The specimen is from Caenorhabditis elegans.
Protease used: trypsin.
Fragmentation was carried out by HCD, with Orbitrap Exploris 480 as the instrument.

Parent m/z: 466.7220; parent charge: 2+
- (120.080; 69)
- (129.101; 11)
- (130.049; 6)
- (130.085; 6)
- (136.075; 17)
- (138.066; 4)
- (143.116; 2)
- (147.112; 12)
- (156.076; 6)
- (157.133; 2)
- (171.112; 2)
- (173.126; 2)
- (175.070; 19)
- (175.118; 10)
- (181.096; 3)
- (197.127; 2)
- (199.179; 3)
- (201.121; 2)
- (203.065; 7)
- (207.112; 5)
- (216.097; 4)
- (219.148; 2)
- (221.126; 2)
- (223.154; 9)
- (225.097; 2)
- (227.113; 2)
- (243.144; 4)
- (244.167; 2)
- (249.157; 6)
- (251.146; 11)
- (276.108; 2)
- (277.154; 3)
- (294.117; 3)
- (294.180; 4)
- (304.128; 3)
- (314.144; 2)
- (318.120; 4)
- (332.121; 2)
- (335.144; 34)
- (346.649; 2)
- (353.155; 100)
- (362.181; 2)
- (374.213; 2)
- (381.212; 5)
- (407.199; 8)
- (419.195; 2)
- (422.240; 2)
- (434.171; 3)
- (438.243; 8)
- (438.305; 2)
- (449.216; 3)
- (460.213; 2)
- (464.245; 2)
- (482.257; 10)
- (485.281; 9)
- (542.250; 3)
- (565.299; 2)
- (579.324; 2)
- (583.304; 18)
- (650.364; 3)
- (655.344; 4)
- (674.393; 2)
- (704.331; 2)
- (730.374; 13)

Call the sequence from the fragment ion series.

The precursor ion (m/z 466.7220, charge 2+) has a neutral mass of 931.429 Da.

Reading the y ions from the C-terminus, with water plus a proton (19.018) as the start:
y1 147.112: +128.094 = K
y2 294.180: +147.068 = F
y3 381.212: +87.032 = S
y4 482.257: +101.045 = T
y5 583.304: +101.047 = T
y6 730.374: +147.070 = F
From the last y ion to the intact peptide (MH+): 202.06 = perhaps A + M, or D + S (order unknown)

These singly charged ions give only part of the sequence: <gap 202.06>FTTSFK.

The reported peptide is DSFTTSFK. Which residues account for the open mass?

DS weighs 202.059, for the gap of 202.06.
Whole peptide: calculated 931.429 Da, measured 931.429.

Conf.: 99%
Fragment matches:
| m/z | ion |
|---|---|
| 120.080 | imm F |
| 129.101 | y1-H2O |
| 130.085 | y1-NH3 |
| 147.112 | y1 |
| 175.070 | a2 |
| 203.065 | b2 |
| 277.154 | y2-NH3 |
| 294.180 | y2 |
| 332.121 | b3-H2O |
| 381.212 | y3 |
| 464.245 | y4-H2O |
| 482.257 | y4 |
| 565.299 | y5-H2O |
| 583.304 | y5 |
| 730.374 | y6 |